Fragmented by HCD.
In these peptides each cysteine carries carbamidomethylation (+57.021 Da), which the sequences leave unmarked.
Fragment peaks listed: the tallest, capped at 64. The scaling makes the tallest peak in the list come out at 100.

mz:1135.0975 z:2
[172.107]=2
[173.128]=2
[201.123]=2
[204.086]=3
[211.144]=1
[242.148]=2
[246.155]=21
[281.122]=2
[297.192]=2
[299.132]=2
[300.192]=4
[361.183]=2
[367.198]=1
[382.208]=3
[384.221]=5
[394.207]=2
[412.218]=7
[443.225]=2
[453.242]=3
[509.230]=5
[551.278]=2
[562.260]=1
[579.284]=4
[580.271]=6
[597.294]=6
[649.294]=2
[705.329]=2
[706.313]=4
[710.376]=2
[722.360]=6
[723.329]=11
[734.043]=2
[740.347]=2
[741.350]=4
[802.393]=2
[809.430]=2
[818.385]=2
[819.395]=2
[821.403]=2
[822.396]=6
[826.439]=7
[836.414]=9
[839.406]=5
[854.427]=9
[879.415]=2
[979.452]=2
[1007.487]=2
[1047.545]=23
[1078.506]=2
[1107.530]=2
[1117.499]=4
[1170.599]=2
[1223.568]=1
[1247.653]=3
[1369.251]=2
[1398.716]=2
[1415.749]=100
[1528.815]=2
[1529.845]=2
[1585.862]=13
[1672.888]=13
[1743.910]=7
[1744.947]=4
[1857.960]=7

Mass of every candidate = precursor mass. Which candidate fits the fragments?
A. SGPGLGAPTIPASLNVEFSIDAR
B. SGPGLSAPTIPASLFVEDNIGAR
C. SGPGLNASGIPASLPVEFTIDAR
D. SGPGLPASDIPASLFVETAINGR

Option: C; peptide: SGPGLNASGIPASLPVEFTIDAR. The b and y ion matches total 5 for A, 4 for B, 15 for C and 3 for D.

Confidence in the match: 0.99
Annotation: 246.155 is y2; 361.183 is y3; 1047.545 is y9; 1247.653 is y11; 1415.749 is y13; 1528.815 is y14; 1585.862 is y15; 1672.888 is y16; 1743.910 is y17; 1857.960 is y18; 299.132 is b4; 412.218 is b5; 597.294 is b7; 741.350 is b9; 854.427 is b10; 1398.716 is y13-17; 281.122 is b4-18; 394.207 is b5-18; 509.230 is b6-17; 579.284 is b7-18; 580.271 is b7-17; 723.329 is b9-18; 836.414 is b10-18; 384.221 is a5; 826.439 is a10; 173.128 is int(SL-28); 201.123 is int(SL); 211.144 is int(IP); 382.208 is int(PGLN); 453.242 is int(PGLNA)